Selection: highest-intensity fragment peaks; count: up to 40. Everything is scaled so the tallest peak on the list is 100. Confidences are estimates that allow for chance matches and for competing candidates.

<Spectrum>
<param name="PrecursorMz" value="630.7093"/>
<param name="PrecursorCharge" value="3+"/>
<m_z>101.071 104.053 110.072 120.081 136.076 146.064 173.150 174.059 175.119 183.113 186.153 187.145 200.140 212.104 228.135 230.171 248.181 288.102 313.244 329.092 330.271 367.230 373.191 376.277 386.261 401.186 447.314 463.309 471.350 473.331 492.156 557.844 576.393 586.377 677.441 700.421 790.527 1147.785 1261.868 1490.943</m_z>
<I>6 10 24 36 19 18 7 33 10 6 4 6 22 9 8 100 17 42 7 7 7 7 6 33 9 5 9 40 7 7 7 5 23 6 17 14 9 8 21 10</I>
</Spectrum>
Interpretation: [Acetyl]-MNINDLK[TMT6plex]LTLSK[TMT6plex] [very high, 99%]
Monoisotopic mass: 1889.1062 Da | Mass error: -0.1 ppm | Share of listed intensity explained: 57% | Bonds covered: 9 of 11 | Source protein: UDP-N-acetylhexosamine pyrophosphorylase (UAP1, Q16222) | Residues: 1-12 | Protein's organism: Homo sapiens | Measured neutral mass: 1889.106 Da
Fragment annotation: whole tag = 230.171; b2 = 288.102; y2 = 463.309; b1 = 174.059; y1 = 376.277; y3 = 576.393; a1 = 146.064; y4 = 677.441; NDLK[TMT6plex] internal = 700.421; immonium M = 104.053; y5 = 790.527; y6 = 1147.785; DLK[TMT6plex] internal = 586.377; a3 = 373.191; b3 = 401.186

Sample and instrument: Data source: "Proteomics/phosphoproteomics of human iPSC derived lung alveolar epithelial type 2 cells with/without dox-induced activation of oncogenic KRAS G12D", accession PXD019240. Source species: Homo sapiens. Recorded for this sample: strain: iPSC line with NKX2-1 GFP and SFTPC tdTomato reporters; material: iPSC-derived alveolar epithelial type 2 cells; genotype: doxycycline-inducible KRAS G12D in AAVS1; extract: whole proteome; tmt mix: doxycycline vs vehicle. Digestion of the proteins employed trypsin. The instrument was Q Exactive HF-X. Fragments with a clear isotope pattern were recalculated as singly charged ions.